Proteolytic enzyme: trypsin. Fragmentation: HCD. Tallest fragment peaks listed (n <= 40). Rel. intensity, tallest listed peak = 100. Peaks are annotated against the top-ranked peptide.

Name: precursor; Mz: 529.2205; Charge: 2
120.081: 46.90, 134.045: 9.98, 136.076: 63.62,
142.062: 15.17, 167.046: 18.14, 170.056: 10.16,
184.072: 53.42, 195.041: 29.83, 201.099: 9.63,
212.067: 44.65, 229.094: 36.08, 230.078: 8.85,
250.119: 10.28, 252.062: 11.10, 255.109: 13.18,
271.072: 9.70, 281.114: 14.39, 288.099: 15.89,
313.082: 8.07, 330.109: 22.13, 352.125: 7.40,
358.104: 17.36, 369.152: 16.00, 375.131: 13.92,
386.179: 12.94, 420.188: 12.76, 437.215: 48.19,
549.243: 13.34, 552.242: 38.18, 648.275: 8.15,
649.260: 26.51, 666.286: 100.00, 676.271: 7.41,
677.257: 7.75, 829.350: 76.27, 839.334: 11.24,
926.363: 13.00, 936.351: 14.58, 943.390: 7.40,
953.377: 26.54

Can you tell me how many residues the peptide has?
8 amino acid residues.

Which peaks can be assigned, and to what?
134.05 y1+ +D
281.11 y2+ +F
437.22 y3+ +R
552.24 y4+ +D
666.29 y5+ +N
829.35 y6+ +Y
943.39 y7+ +N
229.09 b2+ +NN
420.19 y3-NH3+
648.28 y5-H2O+
649.26 y5-NH3+
926.36 y7-NH3+
212.07 b2-NH3+
375.13 b3-NH3+
201.10 a2+
230.08 internal-ND
386.18 internal-NDR
549.24 internal-YNDR
120.08 immonium F
136.08 immonium Y

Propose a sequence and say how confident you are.
NNYNDRFD (firm)

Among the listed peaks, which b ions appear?
b2.

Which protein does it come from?
60S ribosomal protein L7a (A0A913YCB9), residues 247 to 254.

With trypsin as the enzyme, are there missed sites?
Uncut after R6; total 1.

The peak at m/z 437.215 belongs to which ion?
m/z 437.215 represents y3+, namely the last 3 residues (RFD), charge 1+.